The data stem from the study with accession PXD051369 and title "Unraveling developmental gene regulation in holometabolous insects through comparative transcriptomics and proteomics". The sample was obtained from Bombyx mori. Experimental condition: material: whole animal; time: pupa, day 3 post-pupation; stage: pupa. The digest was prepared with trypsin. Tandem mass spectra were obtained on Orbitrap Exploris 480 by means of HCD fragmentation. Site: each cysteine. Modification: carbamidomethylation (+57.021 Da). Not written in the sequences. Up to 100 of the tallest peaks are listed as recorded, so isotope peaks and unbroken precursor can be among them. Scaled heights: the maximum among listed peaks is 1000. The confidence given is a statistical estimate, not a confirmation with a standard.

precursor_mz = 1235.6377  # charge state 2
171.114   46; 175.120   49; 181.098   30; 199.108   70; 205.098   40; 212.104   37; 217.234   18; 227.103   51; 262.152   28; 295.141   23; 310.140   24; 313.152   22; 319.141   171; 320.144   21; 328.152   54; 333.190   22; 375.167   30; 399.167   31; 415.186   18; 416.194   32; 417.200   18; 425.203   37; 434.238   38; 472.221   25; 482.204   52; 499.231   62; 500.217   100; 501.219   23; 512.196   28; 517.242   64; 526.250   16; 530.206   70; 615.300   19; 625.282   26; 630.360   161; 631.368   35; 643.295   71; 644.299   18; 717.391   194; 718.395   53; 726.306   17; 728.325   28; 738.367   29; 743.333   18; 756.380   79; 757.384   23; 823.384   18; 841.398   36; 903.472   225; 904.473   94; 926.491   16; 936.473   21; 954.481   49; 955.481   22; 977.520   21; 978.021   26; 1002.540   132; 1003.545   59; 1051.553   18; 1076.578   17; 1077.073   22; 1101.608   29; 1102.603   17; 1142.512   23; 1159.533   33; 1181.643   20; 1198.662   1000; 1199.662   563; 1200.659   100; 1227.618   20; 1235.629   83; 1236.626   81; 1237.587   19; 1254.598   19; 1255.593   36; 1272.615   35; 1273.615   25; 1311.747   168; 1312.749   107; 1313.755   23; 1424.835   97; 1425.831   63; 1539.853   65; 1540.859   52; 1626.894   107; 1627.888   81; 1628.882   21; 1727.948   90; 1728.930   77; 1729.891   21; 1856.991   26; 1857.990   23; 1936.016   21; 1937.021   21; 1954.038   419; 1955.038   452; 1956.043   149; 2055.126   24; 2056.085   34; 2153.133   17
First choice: FGNPTPETSDLLPVVWSPVTASR
Assignment confidence: 99%
Also possible: none found
Calculated mass: 2469.2540 Da; Precursor error: +2.8 ppm; Intensity explained: 86%; Backbone bonds with an ion: 20 of 22; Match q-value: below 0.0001; Observed mass: 2469.261 Da; Residues whose order the peaks leave open: F1-G2, P18-V19
Fragment assignments: 175.12: y1, 262.15: y2, 333.19: y3, 434.24: y4, 630.36: y6, 717.39: y7, 903.47: y8, 1002.54: y9, 1101.61: y10, 1198.66: y11, 1311.75: y12, 1424.84: y13, 1539.85: y14, 1626.89: y15, 1727.95: y16, 1856.99: y17, 1954.04: y18, 977.52: y18++, 1076.58: y20++, 205.10: b2, 319.14: b3, 416.19: b4, 517.24: b5, 743.33: b7, 1159.53: b11, 1272.62: b12, 1181.64: y11-NH3, 1936.02: y18-H2O, 399.17: b4-NH3, 499.23: b5-H2O, 500.22: b5-NH3, 726.31: b7-NH3, 1142.51: b11-NH3, 1254.60: b12-H2O, 1255.59: b12-NH3, 171.11: internal PT-CO, 181.10: internal PT-H2O, 199.11: internal PT, 212.10: internal NP, 227.10: internal PE, 295.14: internal NPT-H2O, 310.14: internal TPE-H2O, 313.15: internal NPT, 328.15: internal TPE, 415.19: internal PETS, 417.20: internal TSDL, 425.20: internal PTPE, 526.25: internal PTPET, 643.30: internal PETSDL, 320.14: b3 iso1, 501.22: b5-NH3 iso1, 631.37: y6 iso1, 644.30: internal PETSDL iso1, 718.40: y7 iso1, 904.47: y8 iso1, 978.02: y18++ iso1, 1003.55: y9 iso1, 1077.07: y20++ iso1, 1102.60: y10 iso1, 1199.66: y11 iso1, 1200.66: y11 iso2, 1273.62: b12 iso1, 1312.75: y12 iso1, 1313.76: y12 iso2, 1425.83: y13 iso1, 1540.86: y14 iso1, 1627.89: y15 iso1, 1628.88: y15 iso2, 1857.99: y17 iso1, 1937.02: y18-H2O iso1, 1955.04: y18 iso1, 1956.04: y18 iso2